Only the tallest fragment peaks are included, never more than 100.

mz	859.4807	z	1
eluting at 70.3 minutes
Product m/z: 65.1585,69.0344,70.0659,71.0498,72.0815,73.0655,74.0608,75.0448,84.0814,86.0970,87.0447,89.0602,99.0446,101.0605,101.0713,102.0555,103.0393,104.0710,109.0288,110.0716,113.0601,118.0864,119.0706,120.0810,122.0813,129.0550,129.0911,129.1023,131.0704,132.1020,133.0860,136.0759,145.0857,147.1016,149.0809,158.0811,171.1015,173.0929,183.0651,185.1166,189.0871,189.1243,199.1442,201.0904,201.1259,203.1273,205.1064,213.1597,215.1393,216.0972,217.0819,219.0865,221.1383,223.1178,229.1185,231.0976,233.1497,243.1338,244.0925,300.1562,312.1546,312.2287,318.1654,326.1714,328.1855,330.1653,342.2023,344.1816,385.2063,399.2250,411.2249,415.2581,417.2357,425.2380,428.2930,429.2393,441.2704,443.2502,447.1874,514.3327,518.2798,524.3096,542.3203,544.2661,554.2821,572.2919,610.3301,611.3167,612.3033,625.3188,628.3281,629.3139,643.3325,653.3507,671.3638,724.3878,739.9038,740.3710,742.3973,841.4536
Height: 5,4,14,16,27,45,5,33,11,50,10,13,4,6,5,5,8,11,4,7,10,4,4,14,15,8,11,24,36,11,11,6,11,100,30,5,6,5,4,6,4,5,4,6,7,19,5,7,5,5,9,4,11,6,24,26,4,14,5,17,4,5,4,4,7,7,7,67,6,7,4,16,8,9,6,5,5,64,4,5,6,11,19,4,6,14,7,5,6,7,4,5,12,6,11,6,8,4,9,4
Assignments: V immonium at 72.0815; a1 at 74.0608; L/I immonium at 86.0970; E immonium at 102.0555; y1 at 118.0864; y2 at 189.1243; b2 at 231.0976; y3-H2O at 300.1562; internal LVV at 312.2287; y3 at 318.1654; internal VVE at 328.1855; internal ELV at 342.2023; b3 at 344.1816; y4-H2O at 399.2250; a4 at 415.2581; y4 at 417.2357; b4-H2O at 425.2380; internal ELVV at 441.2704; b4 at 443.2502; b5-H2O at 524.3096; b5 at 542.3203; b6-H2O at 653.3507; b6 at 671.3638; b7-H2O at 724.3878; b7 at 742.3973
Interpretation: TELVVEAV [confident]
Formula: C38H66N8O14 | Calculated mass: 858.4698 Da | Source protein: Coiled-coil domain-containing protein 22 (CCDC22, O60826) | Residues: 31-38 | Stretches of unproven order: T1-E2

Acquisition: The material is from Homo sapiens. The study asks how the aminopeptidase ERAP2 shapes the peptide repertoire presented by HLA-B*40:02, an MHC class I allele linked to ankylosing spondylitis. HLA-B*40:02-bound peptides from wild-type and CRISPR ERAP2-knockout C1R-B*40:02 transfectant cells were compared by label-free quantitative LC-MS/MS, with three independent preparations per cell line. Sample details: strain: HMy2.C1R transfected with HLA-B*40:02; material: B lymphoblastoid cells; extract: HLA class I-bound peptides (W6/32 immunoaffinity, acid elution). Keep in mind that nobody digested this sample with a protease before measuring it. The peptide ions were fragmented by HCD; the mass spectrometer was Q Exactive.